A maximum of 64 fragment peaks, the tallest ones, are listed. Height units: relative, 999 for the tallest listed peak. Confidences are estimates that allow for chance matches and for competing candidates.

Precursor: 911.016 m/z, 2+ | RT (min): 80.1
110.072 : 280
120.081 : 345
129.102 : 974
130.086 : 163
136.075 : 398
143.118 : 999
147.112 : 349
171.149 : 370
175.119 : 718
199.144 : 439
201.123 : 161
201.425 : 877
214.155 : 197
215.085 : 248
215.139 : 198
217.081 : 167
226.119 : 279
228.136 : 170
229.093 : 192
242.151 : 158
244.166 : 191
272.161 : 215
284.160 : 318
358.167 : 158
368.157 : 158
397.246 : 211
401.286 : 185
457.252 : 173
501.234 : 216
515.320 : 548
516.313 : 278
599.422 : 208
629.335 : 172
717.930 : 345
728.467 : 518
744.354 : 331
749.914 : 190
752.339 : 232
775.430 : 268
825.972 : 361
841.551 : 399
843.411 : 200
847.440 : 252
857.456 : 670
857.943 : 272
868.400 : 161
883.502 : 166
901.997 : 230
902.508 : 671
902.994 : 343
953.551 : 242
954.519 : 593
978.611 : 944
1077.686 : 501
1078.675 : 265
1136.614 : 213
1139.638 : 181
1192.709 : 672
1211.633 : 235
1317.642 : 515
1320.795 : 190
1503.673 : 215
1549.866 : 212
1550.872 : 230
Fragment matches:
175.119	y1 +R
401.286	y3 +LL
599.422	y5 +VV
728.467	y6 +E
841.551	y7 +I
978.611	y8 +H
1077.686	y9 +V
1192.709	y10 +D
1320.795	y11 +K
717.930	y12 2+ +N
1549.866	y13 +D
775.430	y13 2+
825.972	y14 2+ +T
272.161	b2 +[Carbamidomethyl]-IT
501.234	b4 +DN
629.335	b5 +K
744.354	b6 +D
843.411	b7 +V
143.118	a1
244.166	a2
901.997	precursor-H2O 2+
902.508	precursor-NH3 2+
171.149	int(VV-CO)
199.144	int(VV)
217.081	int(TD)
110.072	imm. H
1550.872	y13 isotope
Ranking:
* [Carbamidomethyl]-ITDNKDVHIEVVLLR - 80%
* anything else - 20%
Precursor neutral mass: 1820.017 Da

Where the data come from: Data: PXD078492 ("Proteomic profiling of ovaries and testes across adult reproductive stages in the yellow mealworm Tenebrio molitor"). Sample from Tenebrio molitor. The sample: material: ovary; time: 1 days post-eclosion. Protease used: trypsin. Spectra were acquired by HCD fragmentation; the instrument was Q Exactive HF.